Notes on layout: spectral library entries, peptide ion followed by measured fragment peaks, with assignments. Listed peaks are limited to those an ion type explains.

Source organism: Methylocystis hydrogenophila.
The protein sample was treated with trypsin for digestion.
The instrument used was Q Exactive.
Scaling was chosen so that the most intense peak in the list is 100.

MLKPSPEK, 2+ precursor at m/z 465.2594
70.066 ... 16 (imm(P))
84.045 ... 4 (imm(E-H2O))
84.081 ... 32 (imm(K-NH3))
86.097 ... 29 (imm(L/I))
102.055 ... 4 (imm(E))
104.053 ... 23 (imm(M))
129.102 ... 100 (y1-H2O)
130.086 ... 10 (y1-NH3)
147.113 ... 18 (y1)
217.137 ... 42 (a2)
227.102 ... 3 (internal PE)
242.186 ... 8 (internal LK)
245.132 ... 10 (b2)
334.685 ... 3 (y6-NH3 2+)
343.199 ... 10 (y6 2+)
355.202 ... 2 (y3-H2O)
373.208 ... 17 (y3)
399.743 ... 3 (y7 2+)
411.188 ... 4 (internal PSPE)
456.745 ... 3 (prec-NH3 2+)
460.241 ... 5 (y4)
539.286 ... 8 (y5-H2O)
557.293 ... 49 (y5)
667.385 ... 3 (y6-H2O)
685.386 ... 21 (y6)
783.415 ... 2 (b7)
798.474 ... 8 (y7)
Probability: 99%

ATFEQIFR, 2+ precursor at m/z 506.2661
74.061 ... 12 (imm(T))
84.045 ... 6 (imm(E-H2O))
86.097 ... 45 (imm(L/I))
101.071 ... 7 (imm(Q))
102.056 ... 5 (imm(E))
120.081 ... 100 (imm(F))
145.097 ... 35 (a2)
155.081 ... 6 (b2-H2O)
173.092 ... 24 (b2)
175.119 ... 24 (y1)
221.129 ... 17 (internal TF-CO)
231.113 ... 5 (internal TF-H2O)
249.123 ... 23 (internal TF)
277.118 ... 14 (internal FE)
302.150 ... 10 (b3-H2O)
305.161 ... 4 (y2-NH3)
322.187 ... 16 (y2)
405.178 ... 6 (internal FEQ)
420.224 ... 5 (y6 2+)
435.271 ... 14 (y3)
545.320 ... 3 (y4-H2O)
546.307 ... 5 (y4-NH3)
563.330 ... 44 (y4)
674.363 ... 6 (y5-H2O)
692.372 ... 47 (y5)
839.440 ... 60 (y6)
940.484 ... 4 (y7)
Probability: 99%

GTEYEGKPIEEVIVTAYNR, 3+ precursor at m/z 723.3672
159.077 ... 7 (b2)
175.119 ... 13 (y1)
183.113 ... 5 (internal VT-H2O)
185.165 ... 13 (internal VI-CO)
186.124 ... 11 (internal GK)
201.123 ... 9 (internal VT)
213.160 ... 6 (internal VI)
259.093 ... 5 (internal EE)
270.109 ... 17 (b3-H2O)
272.135 ... 5 (y2-NH3)
288.118 ... 8 (b3)
289.162 ... 5 (y2)
293.114 ... 6 (internal EY)
340.187 ... 7 (internal PIE)
452.226 ... 24 (y3)
469.229 ... 9 (internal PIEE)
523.263 ... 42 (y4)
568.299 ... 6 (internal PIEEV)
607.282 ... 4 (y5-NH3)
608.281 ... 8 (b11-H2O 2+)
617.284 ... 15 (b11 2+)
624.310 ... 100 (y5)
666.820 ... 5 (b12 2+)
765.344 ... 9 (b7)
836.462 ... 59 (y7)
935.532 ... 9 (y8)
975.479 ... 9 (b9)
1064.577 ... 6 (y9)
1104.522 ... 10 (b10)
1233.566 ... 39 (b11)
1332.633 ... 29 (b12)
1403.757 ... 13 (y12)
1445.723 ... 6 (b13)
Probability: 99%